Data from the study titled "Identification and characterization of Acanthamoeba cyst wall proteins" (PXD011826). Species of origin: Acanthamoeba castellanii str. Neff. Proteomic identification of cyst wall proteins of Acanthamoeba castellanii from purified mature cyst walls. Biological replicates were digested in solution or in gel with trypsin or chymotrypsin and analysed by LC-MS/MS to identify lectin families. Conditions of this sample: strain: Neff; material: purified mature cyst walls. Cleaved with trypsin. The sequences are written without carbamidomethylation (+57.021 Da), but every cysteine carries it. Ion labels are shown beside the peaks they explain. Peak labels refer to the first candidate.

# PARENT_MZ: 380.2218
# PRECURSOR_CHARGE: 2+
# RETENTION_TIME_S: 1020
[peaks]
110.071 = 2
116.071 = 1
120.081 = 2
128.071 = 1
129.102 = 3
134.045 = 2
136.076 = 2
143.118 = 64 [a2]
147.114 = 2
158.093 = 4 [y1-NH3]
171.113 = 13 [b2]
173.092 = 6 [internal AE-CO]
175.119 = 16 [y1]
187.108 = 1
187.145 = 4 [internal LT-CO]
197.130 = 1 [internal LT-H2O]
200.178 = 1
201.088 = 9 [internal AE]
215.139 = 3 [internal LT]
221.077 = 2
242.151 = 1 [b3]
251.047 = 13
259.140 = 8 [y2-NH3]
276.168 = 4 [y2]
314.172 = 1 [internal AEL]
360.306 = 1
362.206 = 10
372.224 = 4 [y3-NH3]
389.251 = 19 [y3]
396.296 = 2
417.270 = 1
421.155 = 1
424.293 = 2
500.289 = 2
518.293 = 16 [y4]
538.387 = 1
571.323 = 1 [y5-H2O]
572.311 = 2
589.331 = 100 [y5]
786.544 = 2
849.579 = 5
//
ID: AVAELTR - 0.60 / LGAELTR - 0.40
The fragments do not clearly separate these candidates.
Observed mass: 758.429 Da